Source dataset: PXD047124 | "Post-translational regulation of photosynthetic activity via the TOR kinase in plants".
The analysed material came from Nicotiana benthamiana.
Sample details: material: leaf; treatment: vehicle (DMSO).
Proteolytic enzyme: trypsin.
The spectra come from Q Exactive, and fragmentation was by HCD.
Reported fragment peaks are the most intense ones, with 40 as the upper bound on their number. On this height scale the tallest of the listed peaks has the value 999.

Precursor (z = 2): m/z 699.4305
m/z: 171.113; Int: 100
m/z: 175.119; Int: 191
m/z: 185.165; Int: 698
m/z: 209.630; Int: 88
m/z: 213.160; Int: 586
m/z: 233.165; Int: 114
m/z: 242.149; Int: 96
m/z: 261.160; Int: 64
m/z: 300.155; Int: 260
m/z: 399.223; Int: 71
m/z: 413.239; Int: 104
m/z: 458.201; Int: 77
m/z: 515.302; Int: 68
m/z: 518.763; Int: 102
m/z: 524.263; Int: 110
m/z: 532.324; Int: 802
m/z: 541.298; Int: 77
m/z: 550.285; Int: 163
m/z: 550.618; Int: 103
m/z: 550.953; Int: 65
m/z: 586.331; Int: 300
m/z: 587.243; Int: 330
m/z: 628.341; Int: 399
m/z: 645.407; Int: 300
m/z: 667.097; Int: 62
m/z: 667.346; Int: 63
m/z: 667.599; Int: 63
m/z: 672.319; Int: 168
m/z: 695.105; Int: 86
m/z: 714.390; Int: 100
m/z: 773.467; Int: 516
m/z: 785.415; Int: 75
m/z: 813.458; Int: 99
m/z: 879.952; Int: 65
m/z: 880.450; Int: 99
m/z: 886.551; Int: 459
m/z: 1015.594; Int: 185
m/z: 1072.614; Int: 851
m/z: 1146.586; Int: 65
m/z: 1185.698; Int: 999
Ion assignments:
mz,ion
175.119,y1
532.324,y4
645.407,y5
773.467,y6
886.551,y7
1015.594,y8
1072.614,y9
1185.698,y10
213.160,b2
515.302,y4-NH3
185.165,a2
171.113,int LG
233.165,int FI-CO
242.149,int LQ
261.160,int FI
300.155,int LGE
399.223,int VLGE
413.239,int LGEL
Interpretation: IVLGELQLPFIR
Estimated confidence: 0.75
Precursor neutral mass: 1396.846 Da